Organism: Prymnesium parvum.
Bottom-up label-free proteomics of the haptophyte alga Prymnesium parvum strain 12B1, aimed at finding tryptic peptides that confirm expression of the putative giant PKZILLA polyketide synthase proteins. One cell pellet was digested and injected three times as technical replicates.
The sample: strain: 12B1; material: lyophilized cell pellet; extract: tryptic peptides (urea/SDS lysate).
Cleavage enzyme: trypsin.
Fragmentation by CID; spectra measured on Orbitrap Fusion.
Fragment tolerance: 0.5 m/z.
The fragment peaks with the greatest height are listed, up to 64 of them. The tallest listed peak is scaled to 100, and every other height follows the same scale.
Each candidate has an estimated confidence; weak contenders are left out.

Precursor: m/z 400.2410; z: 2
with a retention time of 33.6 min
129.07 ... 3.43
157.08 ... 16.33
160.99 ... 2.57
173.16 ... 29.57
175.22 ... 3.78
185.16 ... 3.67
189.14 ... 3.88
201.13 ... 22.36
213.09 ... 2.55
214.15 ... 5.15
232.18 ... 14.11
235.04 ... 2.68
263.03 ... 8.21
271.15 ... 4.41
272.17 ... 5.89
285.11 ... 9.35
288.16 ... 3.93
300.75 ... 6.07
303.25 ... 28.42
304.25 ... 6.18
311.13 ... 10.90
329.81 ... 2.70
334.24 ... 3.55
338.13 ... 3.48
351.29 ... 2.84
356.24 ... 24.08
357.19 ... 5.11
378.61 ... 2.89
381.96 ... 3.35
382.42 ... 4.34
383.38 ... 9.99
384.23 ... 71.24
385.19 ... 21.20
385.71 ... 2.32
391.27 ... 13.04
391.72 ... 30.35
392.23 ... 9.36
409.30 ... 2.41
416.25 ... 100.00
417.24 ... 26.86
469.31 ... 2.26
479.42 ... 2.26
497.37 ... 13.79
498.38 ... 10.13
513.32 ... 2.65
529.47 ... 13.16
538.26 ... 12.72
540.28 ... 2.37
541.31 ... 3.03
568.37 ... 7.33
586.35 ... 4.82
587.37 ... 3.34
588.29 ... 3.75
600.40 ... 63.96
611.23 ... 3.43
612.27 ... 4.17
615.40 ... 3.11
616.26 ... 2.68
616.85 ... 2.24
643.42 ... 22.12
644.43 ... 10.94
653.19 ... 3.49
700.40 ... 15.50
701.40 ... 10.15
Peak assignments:
y1+: 175.22
y2+: 232.18
y3+: 303.25
y4+: 416.25
y5+: 529.47
y6+: 586.35
y7+: 643.42
y8+: 700.40
b2+: 157.08
b4+: 271.15
b5+: 384.23
b6+: 497.37
b7+: 568.37
a2+: 129.07
a5+: 356.24
a6+: 469.31
p-H2O++: 391.72
b5+ isotope: 385.19
y4+ isotope: 417.24
y7+ isotope: 644.43
Proposed sequence: VGGGIIAGR, probability 0.99
Error: -4.7 ppm
Intensity explained: 57%
Bond coverage: 8 of 8
Protein match: Uncharacterized protein (AB1Y20_017930, A0AB34JM08)
Residues: 182-190
Residues whose order the peaks leave open: none